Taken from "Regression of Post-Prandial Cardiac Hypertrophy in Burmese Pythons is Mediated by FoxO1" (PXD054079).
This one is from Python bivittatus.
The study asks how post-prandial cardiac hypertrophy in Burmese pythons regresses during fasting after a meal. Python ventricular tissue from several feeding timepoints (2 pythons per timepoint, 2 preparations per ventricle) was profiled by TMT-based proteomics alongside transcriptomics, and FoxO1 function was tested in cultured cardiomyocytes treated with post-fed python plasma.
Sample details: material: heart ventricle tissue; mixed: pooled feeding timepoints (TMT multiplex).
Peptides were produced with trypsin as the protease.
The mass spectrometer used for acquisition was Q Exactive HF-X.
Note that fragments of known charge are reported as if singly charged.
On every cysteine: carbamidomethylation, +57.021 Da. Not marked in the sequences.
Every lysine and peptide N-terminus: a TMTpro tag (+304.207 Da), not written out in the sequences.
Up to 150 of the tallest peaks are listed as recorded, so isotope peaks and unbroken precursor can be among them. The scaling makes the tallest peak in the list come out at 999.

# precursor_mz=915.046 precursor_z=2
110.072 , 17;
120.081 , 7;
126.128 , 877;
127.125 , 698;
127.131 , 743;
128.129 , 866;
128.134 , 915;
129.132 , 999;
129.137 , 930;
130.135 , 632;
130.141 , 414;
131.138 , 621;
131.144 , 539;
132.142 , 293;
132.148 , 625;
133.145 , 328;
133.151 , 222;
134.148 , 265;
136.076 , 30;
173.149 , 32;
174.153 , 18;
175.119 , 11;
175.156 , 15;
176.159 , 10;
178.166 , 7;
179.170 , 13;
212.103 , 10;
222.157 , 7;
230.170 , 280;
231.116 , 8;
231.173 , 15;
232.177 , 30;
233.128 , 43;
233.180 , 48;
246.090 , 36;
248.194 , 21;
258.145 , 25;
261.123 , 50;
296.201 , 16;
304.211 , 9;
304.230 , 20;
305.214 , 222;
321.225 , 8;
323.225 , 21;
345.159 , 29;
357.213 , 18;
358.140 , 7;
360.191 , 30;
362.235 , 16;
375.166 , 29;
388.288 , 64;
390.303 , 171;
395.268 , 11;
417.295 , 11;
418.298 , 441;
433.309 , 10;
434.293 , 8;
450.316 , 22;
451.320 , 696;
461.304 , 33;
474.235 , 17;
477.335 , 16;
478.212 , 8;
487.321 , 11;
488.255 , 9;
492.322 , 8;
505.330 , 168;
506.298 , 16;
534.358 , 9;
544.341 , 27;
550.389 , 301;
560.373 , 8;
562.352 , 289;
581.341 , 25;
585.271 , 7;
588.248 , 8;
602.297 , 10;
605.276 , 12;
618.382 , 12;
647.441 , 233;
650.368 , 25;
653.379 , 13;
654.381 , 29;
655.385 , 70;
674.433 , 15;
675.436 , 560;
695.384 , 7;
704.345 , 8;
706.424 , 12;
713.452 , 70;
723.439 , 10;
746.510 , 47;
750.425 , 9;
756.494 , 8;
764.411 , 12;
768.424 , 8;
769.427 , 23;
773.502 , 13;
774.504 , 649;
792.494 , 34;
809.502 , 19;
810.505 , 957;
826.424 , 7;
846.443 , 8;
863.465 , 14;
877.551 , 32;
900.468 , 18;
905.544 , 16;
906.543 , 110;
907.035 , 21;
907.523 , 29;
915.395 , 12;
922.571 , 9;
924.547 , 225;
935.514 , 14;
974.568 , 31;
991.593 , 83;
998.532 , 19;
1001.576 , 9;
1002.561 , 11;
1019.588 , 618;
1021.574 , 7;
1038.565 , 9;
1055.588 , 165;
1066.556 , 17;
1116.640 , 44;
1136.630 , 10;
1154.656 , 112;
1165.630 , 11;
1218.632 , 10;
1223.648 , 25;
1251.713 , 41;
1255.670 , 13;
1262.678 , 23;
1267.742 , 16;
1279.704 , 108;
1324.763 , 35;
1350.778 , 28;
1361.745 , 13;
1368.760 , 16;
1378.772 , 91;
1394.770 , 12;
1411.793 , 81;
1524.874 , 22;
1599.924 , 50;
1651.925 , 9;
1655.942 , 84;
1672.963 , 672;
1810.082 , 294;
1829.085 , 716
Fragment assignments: 451.320 -> y(1) +K | 550.389 -> y(2) +V | 713.452 -> y(3) +Y | 810.505 -> y(4) +P | 924.547 -> y(5) +N | 1055.588 -> y(6) +M | 1154.656 -> y(7) +V | 1267.742 -> y(8) +I | 1324.763 -> y(9) +G | 1411.793 -> y(10) +S | 418.298 -> b(1) +L | 505.330 -> b(2) +S | 562.352 -> b(3) +G | 675.436 -> b(4) +I | 774.504 -> b(5) +V | 905.544 -> b(6) +M | 1019.588 -> b(7) +N | 1116.640 -> b(8) +P | 1279.704 -> b(9) +Y | 1378.772 -> b(10) +V | 433.309 -> y(1)-H2O | 434.293 -> y(1)-NH3 | 792.494 -> y(4)-H2O | 907.523 -> y(5)-NH3 | 1038.565 -> y(6)-NH3 | 1394.770 -> y(10)-NH3 | 487.321 -> b(2)-H2O | 544.341 -> b(3)-H2O | 756.494 -> b(5)-H2O | 1001.576 -> b(7)-H2O | 1002.561 -> b(7)-NH3 | 1262.678 -> b(9)-NH3 | 1361.745 -> b(10)-NH3 | 390.303 -> a(1) | 477.335 -> a(2) | 534.358 -> a(3) | 647.441 -> a(4) | 746.510 -> a(5) | 877.551 -> a(6) | 991.593 -> a(7) | 1251.713 -> a(9) | 1350.778 -> a(10) | 1829.085 -> p | 212.103 -> internal NP | 231.116 -> internal VM | 233.128 -> internal PY-CO | 246.090 -> internal MN | 258.145 -> internal SGI | 261.123 -> internal PY | 345.159 -> internal VMN | 357.213 -> internal SGIV | 360.191 -> internal PYV | 375.166 -> internal NPY | 474.235 -> internal NPYV | 136.076 -> Imm-Y | 305.214 -> whole tag | 126.128 -> reporter | 127.125 -> reporter | 127.131 -> reporter | 128.129 -> reporter | 128.134 -> reporter | 129.132 -> reporter | 129.137 -> reporter | 130.135 -> reporter | 130.141 -> reporter | 131.138 -> reporter | 131.144 -> reporter | 132.142 -> reporter | 132.148 -> reporter | 133.145 -> reporter | 133.151 -> reporter | 134.148 -> reporter
Assignment: LSGIVMNPYVK (confidence 99%)
Mods: only the fixed ones | Elemental formula: C72[13C]14H143N15[15N]4O21S | Monoisotopic mass: 1828.0778 Da | Intensity explained: 87% | Protein: ATP synthase peripheral stalk subunit OSCP, mitochondrial (ATP5PO, A0A9F2MVE1) | Location: 73-83 | Organism: Python bivittatus | Precursor neutral mass: 1828.077 Da | Residues whose order the peaks leave open: none